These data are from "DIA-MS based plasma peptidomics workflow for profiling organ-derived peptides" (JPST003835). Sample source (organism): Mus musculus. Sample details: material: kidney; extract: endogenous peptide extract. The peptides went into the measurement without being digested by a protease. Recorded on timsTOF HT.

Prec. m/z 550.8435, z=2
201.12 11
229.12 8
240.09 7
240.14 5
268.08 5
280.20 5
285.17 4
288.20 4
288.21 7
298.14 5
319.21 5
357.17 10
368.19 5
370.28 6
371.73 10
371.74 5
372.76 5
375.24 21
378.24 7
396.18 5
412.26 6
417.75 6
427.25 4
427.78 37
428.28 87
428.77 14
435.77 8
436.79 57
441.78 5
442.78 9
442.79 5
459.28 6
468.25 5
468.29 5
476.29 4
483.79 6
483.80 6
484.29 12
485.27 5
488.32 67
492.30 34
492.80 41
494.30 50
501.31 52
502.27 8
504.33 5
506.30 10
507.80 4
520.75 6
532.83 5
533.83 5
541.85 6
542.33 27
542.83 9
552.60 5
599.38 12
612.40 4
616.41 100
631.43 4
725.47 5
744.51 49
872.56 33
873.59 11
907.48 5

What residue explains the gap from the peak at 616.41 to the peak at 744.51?
The separation is 128.10, consistent with lysine (K) at residue mass 128.09.

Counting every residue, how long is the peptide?
A total of 9 residues.

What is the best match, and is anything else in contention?
VEQKKIRSL, probability 99%

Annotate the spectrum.
b2 229.12, b3 357.17, y6^2 372.76, y3 375.24, y7-H2O^2 427.78, y7-NH3^2 428.28, y7^2 436.79, b7^2 441.78, b4-NH3 468.25, b8-H2O^2 476.29, b4 485.27, y4 488.32, y8-H2O^2 492.30, y8-NH3^2 492.80, y8^2 501.31, parent-H2O^2 541.85, parent-NH3^2 542.33, y5-NH3 599.38, y5 616.41, y6 744.51, y7 872.56